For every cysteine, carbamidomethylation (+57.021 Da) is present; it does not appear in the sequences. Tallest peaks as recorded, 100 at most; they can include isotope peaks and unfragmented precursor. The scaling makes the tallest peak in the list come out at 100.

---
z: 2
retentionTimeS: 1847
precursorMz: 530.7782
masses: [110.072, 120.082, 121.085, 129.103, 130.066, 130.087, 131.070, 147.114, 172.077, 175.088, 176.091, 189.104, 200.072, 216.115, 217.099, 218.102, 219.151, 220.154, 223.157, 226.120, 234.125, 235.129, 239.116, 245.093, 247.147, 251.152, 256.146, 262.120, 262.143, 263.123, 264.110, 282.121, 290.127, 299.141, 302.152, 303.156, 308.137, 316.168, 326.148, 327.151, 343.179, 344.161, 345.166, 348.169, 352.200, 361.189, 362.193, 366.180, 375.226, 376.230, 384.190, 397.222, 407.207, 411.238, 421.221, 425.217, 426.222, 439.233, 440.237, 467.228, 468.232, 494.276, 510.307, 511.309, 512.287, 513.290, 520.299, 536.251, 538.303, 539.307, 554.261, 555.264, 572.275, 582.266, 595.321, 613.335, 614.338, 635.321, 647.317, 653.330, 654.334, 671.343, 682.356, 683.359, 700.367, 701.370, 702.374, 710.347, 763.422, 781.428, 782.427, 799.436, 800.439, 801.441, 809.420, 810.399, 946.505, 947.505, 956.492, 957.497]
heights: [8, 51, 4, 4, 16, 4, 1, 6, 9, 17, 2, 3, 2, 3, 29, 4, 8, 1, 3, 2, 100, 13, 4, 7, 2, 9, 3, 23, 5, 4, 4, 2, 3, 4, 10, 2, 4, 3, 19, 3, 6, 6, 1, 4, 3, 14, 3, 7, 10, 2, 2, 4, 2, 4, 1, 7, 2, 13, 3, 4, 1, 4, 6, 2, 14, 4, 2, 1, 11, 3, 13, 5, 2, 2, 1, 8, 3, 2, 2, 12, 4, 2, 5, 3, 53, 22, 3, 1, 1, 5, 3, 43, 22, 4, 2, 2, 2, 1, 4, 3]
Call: NFVSTHLDK
Chance of being right: 0.99
Runners-up: none
Modifications: none
Molecular formula: C47H73N13O15
Calculated mass: 1059.5349 Da
Precursor mass error: +6.5 ppm
Bonds covered: 8 of 8
Neutral mass: 1059.542 Da
Stretches of unproven order: none
Annotated peaks: 234.125 = a2, 700.367 = y6, 120.082 = imm F, 799.436 = y7, 262.120 = b2, 800.439 = y7 M+1, 701.370 = y6 M+1, 326.148 = int STH, 512.287 = y4, 361.189 = b3, 439.233 = int STHL, 235.129 = a2 M+1, 375.226 = y3, 251.152 = int HL, 110.072 = imm H, 219.151 = int FV-CO, 613.335 = y5, 425.217 = int VSTH, 366.180 = int HLD, 245.093 = b2-NH3, 147.114 = y1, 344.161 = b3-NH3, 343.179 = b3-H2O, 262.143 = y2, 682.356 = y6-H2O, 781.428 = y7-H2O, 121.085 = imm F M+1, 239.116 = int TH, 130.087 = y1-NH3, 467.228 = int THLD, 308.137 = int STH-H2O, 513.290 = y4 M+1, 129.103 = y1-H2O, 494.276 = y4-H2O, 263.123 = b2 M+1, 801.441 = y7 M+2, 352.200 = int THL, 440.237 = int STHL M+1, 614.338 = y5 M+1, 223.157 = int HL-CO, 327.151 = int STH M+1, 702.374 = y6 M+2, 782.427 = y7-H2O M+1, 362.193 = b3 M+1, 683.359 = y6-H2O M+1, 376.230 = y3 M+1, 946.505 = y8, 426.222 = int VSTH M+1, 247.147 = int FV, 345.166 = b3-NH3 M+1, 595.321 = y5-H2O, 947.505 = y8 M+1, 468.232 = int THLD M+1, 220.154 = int FV-CO M+1

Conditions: The sample was prepared from Homo sapiens. Fragmentation by HCD.